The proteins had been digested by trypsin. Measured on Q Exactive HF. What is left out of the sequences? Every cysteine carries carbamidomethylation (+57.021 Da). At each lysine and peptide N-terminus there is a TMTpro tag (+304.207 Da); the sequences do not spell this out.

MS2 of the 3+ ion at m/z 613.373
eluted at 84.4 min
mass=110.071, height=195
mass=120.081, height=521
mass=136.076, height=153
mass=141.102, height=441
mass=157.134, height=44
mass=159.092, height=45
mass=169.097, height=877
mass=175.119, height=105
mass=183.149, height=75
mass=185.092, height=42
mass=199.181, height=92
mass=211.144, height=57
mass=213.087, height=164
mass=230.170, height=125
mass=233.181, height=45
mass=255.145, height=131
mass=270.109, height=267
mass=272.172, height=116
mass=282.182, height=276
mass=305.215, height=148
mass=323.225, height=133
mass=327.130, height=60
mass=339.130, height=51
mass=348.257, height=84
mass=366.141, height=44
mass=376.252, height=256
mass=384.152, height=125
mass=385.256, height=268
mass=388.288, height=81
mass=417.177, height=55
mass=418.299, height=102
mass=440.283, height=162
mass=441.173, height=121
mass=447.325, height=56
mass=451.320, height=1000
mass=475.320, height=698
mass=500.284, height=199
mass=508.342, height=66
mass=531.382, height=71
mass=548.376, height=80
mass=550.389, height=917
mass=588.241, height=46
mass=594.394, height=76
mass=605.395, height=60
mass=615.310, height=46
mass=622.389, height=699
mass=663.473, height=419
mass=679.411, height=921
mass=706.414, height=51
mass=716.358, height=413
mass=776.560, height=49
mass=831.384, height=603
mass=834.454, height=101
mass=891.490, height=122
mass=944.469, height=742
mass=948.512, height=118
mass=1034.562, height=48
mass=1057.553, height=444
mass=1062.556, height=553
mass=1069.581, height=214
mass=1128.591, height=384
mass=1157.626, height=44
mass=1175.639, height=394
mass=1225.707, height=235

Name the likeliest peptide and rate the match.
AVFGPDGNLLVK
Match probability: 0.99

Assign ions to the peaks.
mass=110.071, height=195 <?>
mass=120.081, height=521 <immonium F>
mass=136.076, height=153 <?>
mass=141.102, height=441 <?>
mass=157.134, height=44 <?>
mass=159.092, height=45 <?>
mass=169.097, height=877 <?>
mass=175.119, height=105 <?>
mass=183.149, height=75 <?>
mass=185.092, height=42 <internal PD-CO>
mass=199.181, height=92 <?>
mass=211.144, height=57 <?>
mass=213.087, height=164 <internal PD>
mass=230.170, height=125 <?>
mass=233.181, height=45 <?>
mass=255.145, height=131 <?>
mass=270.109, height=267 <internal GPD>
mass=272.172, height=116 <?>
mass=282.182, height=276 <?>
mass=305.215, height=148 <tag ion>
mass=323.225, height=133 <?>
mass=327.130, height=60 <internal GPDG>
mass=339.130, height=51 <?>
mass=348.257, height=84 <a1>
mass=366.141, height=44 <?>
mass=376.252, height=256 <b1>
mass=384.152, height=125 <internal PDGN>
mass=385.256, height=268 <?>
mass=388.288, height=81 <?>
mass=417.177, height=55 <internal FGPD>
mass=418.299, height=102 <?>
mass=440.283, height=162 <?>
mass=441.173, height=121 <?>
mass=447.325, height=56 <a2>
mass=451.320, height=1000 <y1>
mass=475.320, height=698 <b2>
mass=500.284, height=199 <?>
mass=508.342, height=66 <?>
mass=531.382, height=71 <?>
mass=548.376, height=80 <?>
mass=550.389, height=917 <y2>
mass=588.241, height=46 <?>
mass=594.394, height=76 <a3>
mass=605.395, height=60 <?>
mass=615.310, height=46 <?>
mass=622.389, height=699 <b3>
mass=663.473, height=419 <y3>
mass=679.411, height=921 <b4>
mass=706.414, height=51 <?>
mass=716.358, height=413 <?>
mass=776.560, height=49 <y4>
mass=831.384, height=603 <?>
mass=834.454, height=101 <?>
mass=891.490, height=122 <b6>
mass=944.469, height=742 <?>
mass=948.512, height=118 <b7>
mass=1034.562, height=48 <a8>
mass=1057.553, height=444 <?>
mass=1062.556, height=553 <b8>
mass=1069.581, height=214 <?>
mass=1128.591, height=384 <?>
mass=1157.626, height=44 <b9-H2O>
mass=1175.639, height=394 <b9>
mass=1225.707, height=235 <?>

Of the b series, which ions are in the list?
b1, b2, b3, b4, b6, b7, b8 and b9.

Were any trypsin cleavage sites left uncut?
Count: 0.

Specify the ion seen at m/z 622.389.
m/z 622.389, ion b3, the first 3 residues (AVF), charge 1+.